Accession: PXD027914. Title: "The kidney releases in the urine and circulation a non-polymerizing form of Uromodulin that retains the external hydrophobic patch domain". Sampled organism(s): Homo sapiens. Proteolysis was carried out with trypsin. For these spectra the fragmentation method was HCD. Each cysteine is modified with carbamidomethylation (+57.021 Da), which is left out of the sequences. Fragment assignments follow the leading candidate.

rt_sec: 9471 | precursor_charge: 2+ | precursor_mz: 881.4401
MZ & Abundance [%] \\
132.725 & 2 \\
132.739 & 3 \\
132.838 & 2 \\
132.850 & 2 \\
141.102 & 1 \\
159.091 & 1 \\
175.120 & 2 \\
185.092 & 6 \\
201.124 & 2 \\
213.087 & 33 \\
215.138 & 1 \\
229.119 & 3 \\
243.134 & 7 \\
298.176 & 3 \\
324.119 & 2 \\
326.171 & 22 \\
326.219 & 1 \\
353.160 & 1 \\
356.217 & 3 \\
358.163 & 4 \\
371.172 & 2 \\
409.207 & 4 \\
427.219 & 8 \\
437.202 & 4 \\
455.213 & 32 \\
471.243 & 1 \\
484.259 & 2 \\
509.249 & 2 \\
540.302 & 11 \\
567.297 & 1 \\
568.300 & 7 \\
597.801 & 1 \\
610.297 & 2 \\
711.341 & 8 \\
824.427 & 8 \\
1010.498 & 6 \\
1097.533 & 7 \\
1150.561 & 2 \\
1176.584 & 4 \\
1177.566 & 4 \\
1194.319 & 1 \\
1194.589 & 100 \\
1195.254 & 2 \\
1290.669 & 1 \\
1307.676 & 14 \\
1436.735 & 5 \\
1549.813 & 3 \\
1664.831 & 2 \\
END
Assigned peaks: y1 +R = 175.12 | y4 +GNY = 509.25 | y5 +T = 610.30 | y6 +T = 711.34 | y7 +L = 824.43 | y8 +W = 1010.50 | y9 +S = 1097.53 | y10 +P = 1194.59 | y10²⁺ = 597.80 | y11 +L = 1307.68 | y12 +E = 1436.74 | y13 +L = 1549.81 | y14 +D = 1664.83 | b2 +PD = 213.09 | b3 +L = 326.17 | b4 +E = 455.21 | b5 +L = 568.30 | y10-H2O = 1176.58 | y10-NH3 = 1177.57 | y11-NH3 = 1290.67 | b4-H2O = 437.20 | a2 = 185.09 | a3 = 298.18 | a4 = 427.22 | a5 = 540.30 | internal DL-CO = 201.12 | internal LT = 215.14 | internal DL = 229.12 | internal LE = 243.13 | internal PSW-H2O = 353.16 | internal LEL = 356.22 | internal DLE = 358.16 | internal PSW = 371.17 | internal DLEL = 471.24 | internal LPSW = 484.26 | immonium W = 159.09
Proposed peptides: {"PDLELPSWLTTGNYR": "99%"}
Mods: none
Share of listed intensity explained: 94%
Bond coverage: 12 of 14
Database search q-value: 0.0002
Taxon: Homo sapiens
Precursor neutral mass: 1760.866 Da
Termini: one end was not made by the enzyme
Order taken from the database: G12-Y14